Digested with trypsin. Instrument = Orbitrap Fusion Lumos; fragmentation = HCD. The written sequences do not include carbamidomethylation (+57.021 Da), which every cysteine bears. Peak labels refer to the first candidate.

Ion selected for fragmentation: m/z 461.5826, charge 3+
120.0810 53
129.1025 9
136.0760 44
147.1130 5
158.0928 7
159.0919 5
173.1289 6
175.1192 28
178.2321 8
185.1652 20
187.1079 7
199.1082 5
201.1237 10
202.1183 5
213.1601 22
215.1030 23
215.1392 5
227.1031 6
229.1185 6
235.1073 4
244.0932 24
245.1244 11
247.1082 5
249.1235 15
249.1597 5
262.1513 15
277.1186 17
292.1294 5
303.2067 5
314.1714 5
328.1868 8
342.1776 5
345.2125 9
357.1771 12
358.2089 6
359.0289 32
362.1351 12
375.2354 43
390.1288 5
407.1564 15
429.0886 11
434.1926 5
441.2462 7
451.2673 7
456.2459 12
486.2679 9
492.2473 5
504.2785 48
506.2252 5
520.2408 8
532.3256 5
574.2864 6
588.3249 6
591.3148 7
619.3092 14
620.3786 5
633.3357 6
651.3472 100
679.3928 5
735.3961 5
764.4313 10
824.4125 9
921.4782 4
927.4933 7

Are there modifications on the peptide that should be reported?
None.

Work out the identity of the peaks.
175.12 -> y1 +R, 262.15 -> y2 +S, 375.24 -> y3 +L, 504.28 -> y4 +E, 651.35 -> y5 +F, 764.43 -> y6 +I, 927.49 -> y7 +Y, 213.16 -> b2 +VL, 328.19 -> b3 +D, 456.25 -> b4 +Q, 619.31 -> b5 +Y, 158.09 -> y1-17, 245.12 -> y2-17, 358.21 -> y3-17, 486.27 -> y4-18, 633.34 -> y5-18, 185.17 -> a2, 591.31 -> a5, 173.13 -> internal-LS-28, 201.12 -> internal-LS, 229.12 -> internal-LD, 244.09 -> internal-DQ, 249.12 -> internal-FE-28, 277.12 -> internal-FE, 292.13 -> internal-QY, 357.18 -> internal-LDQ, 407.16 -> internal-DQY, 520.24 -> internal-LDQY, 120.08 -> F immonium, 136.08 -> Y immonium

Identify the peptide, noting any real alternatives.
VLDQYIFELSR - 0.99

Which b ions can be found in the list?
b2, b3, b4 and b5.